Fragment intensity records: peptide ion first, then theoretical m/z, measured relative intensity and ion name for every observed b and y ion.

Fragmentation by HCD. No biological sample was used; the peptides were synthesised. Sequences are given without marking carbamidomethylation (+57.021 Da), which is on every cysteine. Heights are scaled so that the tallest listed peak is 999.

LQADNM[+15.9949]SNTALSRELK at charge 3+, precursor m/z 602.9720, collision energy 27
[147.113 20] (y1)
[242.150 240] (b2)
[260.197 40] (y2)
[313.187 30] (b3)
[559.812 30] (y10^2+)
[632.373 30] (y5)
[633.330 20] (y11^2+)
[690.351 110] (y12^2+)
[745.457 30] (y6)
[747.865 160] (y13^2+)
[783.383 999] (y14^2+)
[816.494 20] (y7)
[847.412 100] (y15^2+)
[917.541 10] (y8)
[1118.616 10] (y10)

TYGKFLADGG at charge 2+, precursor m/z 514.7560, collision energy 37
[133.061 999] (y2)
[248.088 330] (y3)
[265.118 360] (b2)
[319.125 140] (y4)
[322.140 70] (b3)
[432.209 160] (y5)
[450.235 100] (b4)
[579.277 290] (y6)
[597.303 260] (b5)
[707.372 80] (y7)
[710.387 100] (b6)
[764.394 699] (y8)
[781.424 60] (b7)
[896.451 20] (b8)
[927.457 70] (y9)

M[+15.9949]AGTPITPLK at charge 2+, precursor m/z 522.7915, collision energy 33
[147.113 490] (y1)
[219.080 609] (b2)
[260.197 110] (y2)
[276.101 110] (b3)
[334.721 200] (y6^2+)
[357.250 999] (y3)
[377.149 160] (b4)
[458.297 380] (y4)
[571.381 90] (y5)
[668.434 819] (y6)
[769.482 120] (y7)
[826.503 440] (y8)
[897.540 190] (y9)

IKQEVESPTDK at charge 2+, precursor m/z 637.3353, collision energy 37
[147.113 180] (y1)
[242.186 350] (b2)
[262.140 300] (y2)
[363.187 120] (y3)
[370.245 240] (b3)
[460.240 999] (y4)
[499.287 30] (b4)
[516.746 20] (y9^2+)
[547.272 669] (y5)
[580.793 350] (y10^2+)
[598.356 20] (b5)
[676.315 370] (y6)
[727.398 20] (b6)
[775.383 350] (y7)
[814.430 30] (b7)
[904.426 480] (y8)
[1032.484 500] (y9)
[1127.558 10] (b10)
[1160.579 50] (y10)

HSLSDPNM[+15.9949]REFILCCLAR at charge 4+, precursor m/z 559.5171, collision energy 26
[175.119 50] (y1)
[225.098 50] (b2)
[246.156 110] (y2)
[260.139 20] (y4^2+)
[340.154 190] (y5^2+)
[359.240 140] (y3)
[395.177 30] (b10^3+)
[396.696 140] (y6^2+)
[444.200 30] (b11^3+)
[519.271 519] (y4)
[540.241 200] (b5)
[565.942 70] (y13^3+)
[592.262 140] (b10^2+)
[665.796 789] (b11^2+)
[679.301 719] (y5)
[722.338 999] (b12^2+)
[742.862 30] (y11^2+)
[778.880 370] (b13^2+)
[792.385 270] (y6)

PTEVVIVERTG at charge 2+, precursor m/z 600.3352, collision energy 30
[177.087 10] (y2)
[199.108 330] (b2)
[328.150 559] (b3)
[333.188 80] (y3)
[427.219 529] (b4)
[462.231 190] (y4)
[512.295 70] (b9^2+)
[526.287 290] (b5)
[561.299 420] (y5)
[562.819 20] (b10^2+)
[639.371 100] (b6)
[674.383 879] (y6)
[738.440 10] (b7)
[773.452 999] (y7)
[872.520 430] (y8)
[1001.563 589] (y9)
[1102.610 350] (y10)

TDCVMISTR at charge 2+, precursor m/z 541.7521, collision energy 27
[175.119 50] (y1)
[217.082 230] (b2)
[276.167 40] (y2)
[363.199 310] (y3)
[377.113 280] (b3)
[433.715 250] (y7^2+)
[476.181 90] (b4)
[476.283 330] (y4)
[491.228 20] (y8^2+)
[607.221 60] (b5)
[607.323 999] (y5)
[706.392 440] (y6)
[720.305 10] (b6)
[866.422 450] (y7)
[908.385 20] (b8)
[981.449 50] (y8)